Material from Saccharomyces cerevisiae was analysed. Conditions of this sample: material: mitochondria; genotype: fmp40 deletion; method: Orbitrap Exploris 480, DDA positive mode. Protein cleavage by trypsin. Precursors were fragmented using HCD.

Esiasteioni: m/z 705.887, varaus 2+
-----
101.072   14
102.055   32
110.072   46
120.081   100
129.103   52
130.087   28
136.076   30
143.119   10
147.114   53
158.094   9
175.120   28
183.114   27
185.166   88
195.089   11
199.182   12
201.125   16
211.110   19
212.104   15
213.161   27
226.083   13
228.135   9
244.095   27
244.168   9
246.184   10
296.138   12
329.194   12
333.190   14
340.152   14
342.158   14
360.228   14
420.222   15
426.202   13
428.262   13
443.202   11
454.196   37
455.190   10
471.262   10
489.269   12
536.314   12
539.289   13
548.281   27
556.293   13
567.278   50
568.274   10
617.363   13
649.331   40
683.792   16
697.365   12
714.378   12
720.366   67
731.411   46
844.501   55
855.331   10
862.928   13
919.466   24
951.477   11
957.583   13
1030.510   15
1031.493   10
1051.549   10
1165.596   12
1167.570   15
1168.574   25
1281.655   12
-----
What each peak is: y1+ +K at 147.11; y2+ +V at 246.18; y3+ +N at 360.23; y4+ +E at 489.27; y5+ +K at 617.36; y6+ +N at 731.41; y7+ +L at 844.50; y8+ +L at 957.58; y9++ +N at 536.31; b2+ +[Gln->pyro-Glu]-QV at 211.11; b3+ +E at 340.15; b4+ +N at 454.20; b5+ +L at 567.28; b9+ at 1051.55; b10+ +N at 1165.60; y1-H2O+ at 129.10; y1-NH3+ at 130.09; y4-H2O+ at 471.26; y6-NH3+ at 714.38; a2+ at 183.11; a4+ at 426.20; a5+ at 539.29; p-NH3++ at 697.37; Imm-Q at 101.07; Imm-E at 102.06
Leading candidate: [Gln->pyro-Glu]-QVENLLNKENVK (very strong, 99%)
PTMs: cyclisation to pyroglutamate on the N-terminus | Molecular formula: C61H103N17O21 | Bonds covered: 10 of 11 | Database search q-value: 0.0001 | From protein: Phenylalanine--tRNA ligase, mitochondrial (MSF1, P08425) | Taxon: Saccharomyces cerevisiae | Observed mass: 1409.759 Da